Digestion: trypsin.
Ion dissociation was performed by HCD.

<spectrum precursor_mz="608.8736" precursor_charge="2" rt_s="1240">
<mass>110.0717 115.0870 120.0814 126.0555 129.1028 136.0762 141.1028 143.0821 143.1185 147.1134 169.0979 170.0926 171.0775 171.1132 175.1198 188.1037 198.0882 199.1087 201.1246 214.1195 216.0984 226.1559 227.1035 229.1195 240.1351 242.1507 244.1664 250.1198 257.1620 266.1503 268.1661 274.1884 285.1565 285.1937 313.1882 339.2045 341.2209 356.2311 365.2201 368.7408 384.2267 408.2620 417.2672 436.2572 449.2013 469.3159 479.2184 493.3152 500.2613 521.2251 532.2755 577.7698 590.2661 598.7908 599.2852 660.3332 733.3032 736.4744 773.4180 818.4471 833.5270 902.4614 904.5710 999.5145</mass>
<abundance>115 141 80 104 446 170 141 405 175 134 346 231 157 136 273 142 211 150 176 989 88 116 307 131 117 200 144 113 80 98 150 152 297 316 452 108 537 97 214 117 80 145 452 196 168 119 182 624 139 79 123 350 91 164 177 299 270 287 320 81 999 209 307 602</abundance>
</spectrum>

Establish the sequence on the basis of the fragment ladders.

The precursor m/z of 608.8736 at charge 2+ translates to a neutral mass of 1215.733 Da.

y ions, from the C-terminus, starting at water plus a proton (19.018):
y1 147.1134: +128.0956 = K
y2 244.1664: +97.0530 = P
y3 341.2209: +97.0545 = P
y4 469.3159: +128.0950 = K
y ion 736.4744: +267.1585 = a gap (residues unknown)
y ion 833.5270: +97.0526 = P
y ion 904.5710: +71.0440 = A
Gap between the last y ion and the whole peptide (MH+): 312.17 = a gap (residues unknown)

The b ions, taken from the N-terminus, build up from a proton (1.007):
b2 143.0821: +142.0748 = tentatively A + A
b3 214.1195: +71.0374 = A
b4 313.1882: +99.0687 = V
b5 384.2267: +71.0385 = A

Sequence with mass gaps: [142.0748]AVAP[267.1585]KPPK.

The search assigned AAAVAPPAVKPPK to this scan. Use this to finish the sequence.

142.0748 Da is AA, whose residues add up to 142.074.
267.1585 Da is PAV, whose residues add up to 267.158.
Its calculated mass is 1215.734 Da, and the precursor gives 1215.733.

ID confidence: 99%
Marked peaks: 833.5270: y8, 214.1195: b3, 493.3152: PPAVK internal, 341.2209: y3, 313.1882: b4, 417.2672: y8++, 129.1028: y1-H2O, 143.0821: b2, 285.1937: a4, 904.5710: y9, 736.4744: y7, 365.2201: VAPP internal, 242.1507: AAV internal, 268.1661: VAP internal, 244.1664: y2, 115.0870: a2, 147.1134: y1, 469.3159: y4, 368.7408: y7++, 226.1559: y2-H2O, 339.2045: AVAP internal, 266.1503: APP internal, 356.2311: a5, 384.2267: b5